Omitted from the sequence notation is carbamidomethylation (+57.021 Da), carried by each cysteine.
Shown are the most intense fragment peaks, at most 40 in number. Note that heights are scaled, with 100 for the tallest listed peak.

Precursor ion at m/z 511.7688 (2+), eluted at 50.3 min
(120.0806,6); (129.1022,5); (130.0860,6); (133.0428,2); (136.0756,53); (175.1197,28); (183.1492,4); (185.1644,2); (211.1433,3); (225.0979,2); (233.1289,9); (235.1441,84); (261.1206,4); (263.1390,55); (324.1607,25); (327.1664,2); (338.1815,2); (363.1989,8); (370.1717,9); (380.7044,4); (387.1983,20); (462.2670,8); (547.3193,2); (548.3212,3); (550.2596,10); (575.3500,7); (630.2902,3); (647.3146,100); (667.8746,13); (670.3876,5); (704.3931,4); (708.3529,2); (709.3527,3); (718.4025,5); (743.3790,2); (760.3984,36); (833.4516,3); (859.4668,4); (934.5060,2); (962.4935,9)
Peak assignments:
175.12 y1 +R
387.20 y3 +PD
550.26 y4 +Y
647.31 y5 +P
324.16 y5²⁺
760.40 y6 +L
380.70 y6²⁺
859.47 y7 +V
263.14 b2 +YV
370.17 y3-NH3
630.29 y5-NH3
743.38 y6-NH3
235.14 a2
183.15 internal-LP-CO
211.14 internal-LP
136.08 Y immonium
Sequence: YVLPYPDR - 99%
Modified residues: none
Molecular formula: C49H71N11O13
Cleavages seen: 6 of 7
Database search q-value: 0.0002
Protein match: Alpha-2-macroglobulin (LOC127362165, A0A8P4G730)

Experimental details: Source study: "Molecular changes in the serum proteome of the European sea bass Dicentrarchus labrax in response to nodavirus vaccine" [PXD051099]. Origin (species): Dicentrarchus labrax. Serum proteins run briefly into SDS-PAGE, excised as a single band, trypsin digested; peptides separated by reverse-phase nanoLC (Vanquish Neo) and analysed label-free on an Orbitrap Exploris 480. Sample conditions: material: blood serum. Digestion of the proteins employed trypsin. Acquisition was done on Orbitrap Exploris 480.